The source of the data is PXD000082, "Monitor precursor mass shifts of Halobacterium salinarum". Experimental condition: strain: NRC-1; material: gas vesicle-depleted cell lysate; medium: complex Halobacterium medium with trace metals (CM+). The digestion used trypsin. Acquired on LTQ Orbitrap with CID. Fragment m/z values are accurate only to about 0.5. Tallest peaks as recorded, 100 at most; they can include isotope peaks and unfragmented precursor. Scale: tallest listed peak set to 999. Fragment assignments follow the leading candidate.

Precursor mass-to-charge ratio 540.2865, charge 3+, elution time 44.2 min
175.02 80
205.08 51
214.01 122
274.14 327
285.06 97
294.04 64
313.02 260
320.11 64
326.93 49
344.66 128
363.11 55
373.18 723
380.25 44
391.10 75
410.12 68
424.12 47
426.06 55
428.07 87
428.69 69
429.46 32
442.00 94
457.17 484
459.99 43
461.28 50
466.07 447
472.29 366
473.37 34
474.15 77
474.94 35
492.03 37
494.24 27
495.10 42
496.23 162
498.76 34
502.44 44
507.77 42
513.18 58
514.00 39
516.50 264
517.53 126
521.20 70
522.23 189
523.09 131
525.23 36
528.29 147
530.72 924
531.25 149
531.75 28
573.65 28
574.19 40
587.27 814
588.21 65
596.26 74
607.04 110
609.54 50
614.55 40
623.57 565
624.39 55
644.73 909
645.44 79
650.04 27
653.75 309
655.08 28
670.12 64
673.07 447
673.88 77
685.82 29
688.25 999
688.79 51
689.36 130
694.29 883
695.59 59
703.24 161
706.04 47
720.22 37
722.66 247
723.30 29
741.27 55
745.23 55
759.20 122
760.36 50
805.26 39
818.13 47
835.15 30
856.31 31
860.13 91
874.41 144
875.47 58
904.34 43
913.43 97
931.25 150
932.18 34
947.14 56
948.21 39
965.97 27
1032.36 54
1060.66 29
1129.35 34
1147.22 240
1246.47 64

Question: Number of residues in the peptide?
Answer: Peptide length = 16 residues.

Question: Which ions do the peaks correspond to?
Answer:
- 175.02: y1+
- 274.14: y2+
- 373.18: y3+
- 472.29: y4+
- 587.27: y5+
- 759.20: y7+
- 874.41: y8+
- 596.26: y11++
- 653.75: y12++
- 703.24: y13++
- 214.01: b3+
- 313.02: b4+
- 428.07: b5+
- 745.23: b8+
- 860.13: b9+
- 1032.36: b11+
- 516.50: b11++
- 1147.22: b12+
- 1246.47: b13+
- 623.57: b13++
- 673.07: b14++
- 722.66: b15++
- 410.12: b5-H2O+
- 344.66: y6++ or b7++
- 457.17: b10-H2O++ or y9-H2O++
- 466.07: y9++ or b10++
- 531.25: y10-NH3++ or y10-H2O++
- 688.25: y6+ or b7+
- 913.43: b10-H2O+ or y9-H2O+
- 931.25: b10+ or y9+
- 473.37: y4+ 13C
- 588.21: y5+ 13C
- 760.36: y7+ 13C
- 875.47: y8+ 13C

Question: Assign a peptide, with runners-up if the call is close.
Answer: GGVVDLFGDATDVVVR
Confidence: 99%
Lower-ranked matches: n/a

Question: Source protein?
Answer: Adenylosuccinate synthetase (purA, Q9HQM6, Halobacterium salinarum), residues 16 to 31.

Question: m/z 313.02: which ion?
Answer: m/z 313.02 represents b4+, namely the first 4 residues (GGVV), charge 1+.